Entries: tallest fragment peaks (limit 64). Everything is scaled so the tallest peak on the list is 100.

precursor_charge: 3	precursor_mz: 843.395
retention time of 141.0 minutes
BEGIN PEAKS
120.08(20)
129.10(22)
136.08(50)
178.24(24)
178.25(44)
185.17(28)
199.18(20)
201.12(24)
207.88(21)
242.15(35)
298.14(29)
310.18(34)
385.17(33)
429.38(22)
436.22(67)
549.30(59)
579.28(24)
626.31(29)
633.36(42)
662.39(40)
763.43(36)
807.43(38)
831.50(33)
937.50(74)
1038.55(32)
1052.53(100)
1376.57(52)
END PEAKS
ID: DSLSLQEISC[Carbamidomethyl]DEVDSSTLLSSSR 90%
Modifications: carbamidomethylation on C10
Calculated monoisotopic mass: 2527.1596 Da
Intensity explained: 45%
Bonds covered: 5 of 22
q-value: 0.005
Measured neutral mass: 2527.163 Da
Identified fragments: internal-SL (201.12) | internal-LQ (242.15) | b3-18 (298.14) | b4-18 (385.17) | y4 (436.22) | y5 (549.30) | y6 (662.39) | y9 (937.50) | y10 (1052.53)

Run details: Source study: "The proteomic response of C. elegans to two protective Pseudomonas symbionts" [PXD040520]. The biological source of the sample is Caenorhabditis elegans. Experimental condition: material: whole body; genotype: wild type; treatment: Pseudomonas lurida MYb11; time: 12 h post L4 (young adult); medium: peptone-free medium plates. The peptides result from digestion with trypsin. Mass spectrometer Orbitrap Fusion Lumos, fragmentation HCD.